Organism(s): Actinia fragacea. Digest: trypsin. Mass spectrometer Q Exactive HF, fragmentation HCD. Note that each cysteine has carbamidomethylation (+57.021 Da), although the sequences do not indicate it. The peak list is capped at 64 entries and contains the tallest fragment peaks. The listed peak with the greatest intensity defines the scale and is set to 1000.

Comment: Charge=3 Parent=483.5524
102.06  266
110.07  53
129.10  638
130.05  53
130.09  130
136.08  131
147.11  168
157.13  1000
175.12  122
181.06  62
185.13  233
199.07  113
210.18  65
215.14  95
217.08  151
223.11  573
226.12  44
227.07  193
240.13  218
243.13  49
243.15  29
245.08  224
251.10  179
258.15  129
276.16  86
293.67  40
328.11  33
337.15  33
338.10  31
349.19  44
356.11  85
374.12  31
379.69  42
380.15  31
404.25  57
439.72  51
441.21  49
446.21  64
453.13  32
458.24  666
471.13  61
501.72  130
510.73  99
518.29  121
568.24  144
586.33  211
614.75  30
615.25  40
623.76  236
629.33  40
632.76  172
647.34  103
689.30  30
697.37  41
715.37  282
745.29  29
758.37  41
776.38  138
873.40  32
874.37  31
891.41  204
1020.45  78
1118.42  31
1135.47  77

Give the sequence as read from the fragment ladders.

Precursor record: m/z 483.5524 | charge 3+ | neutral mass 1447.635 Da.

Take water plus a proton (19.018) as the start and read the y series from the C-terminus:
y1 147.11: +128.09 = K
y2 276.16: +129.05 = E
y3 404.25: +128.09 = K
y4 518.29: +114.04 = N
y5 647.34: +129.05 = E
y6 776.38: +129.04 = E
y7 891.41: +115.03 = D
y8 1020.45: +129.04 = E
y9 1135.47: +115.02 = D
Spacing between the final y ion and MH+: 313.17 = a gap, left open

The steps fix [313.17 Da]DEDEENKEK, where a mass stands for residues that they leave open.

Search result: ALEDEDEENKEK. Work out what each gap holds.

313.17: ALE, 313.164 by calculation
Peptide mass: 1447.631 Da (calculated).

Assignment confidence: 0.99
Peak identities: 102.06 = imm(E), 129.10 = y1-H2O, 130.09 = y1-NH3, 147.11 = y1, 157.13 = a2, 185.13 = b2, 215.14 = internal LE-CO, 217.08 = internal ED-CO, 227.07 = internal ED-H2O, 243.13 = internal LE, 243.15 = internal NK, 245.08 = internal ED, 258.15 = y2-H2O, 276.16 = y2, 356.11 = internal EDE-H2O, 374.12 = internal EDE, 379.69 = y6-H2O^2, 404.25 = y3, 446.21 = y7^2, 501.72 = y8-H2O^2, 510.73 = y8^2, 518.29 = y4, 568.24 = y9^2, 623.76 = y10-H2O^2, 629.33 = y5-H2O, 632.76 = y10^2, 647.34 = y5, 689.30 = y11^2, 758.37 = y6-H2O, 776.38 = y6, 873.40 = y7-H2O, 891.41 = y7, 1020.45 = y8, 1135.47 = y9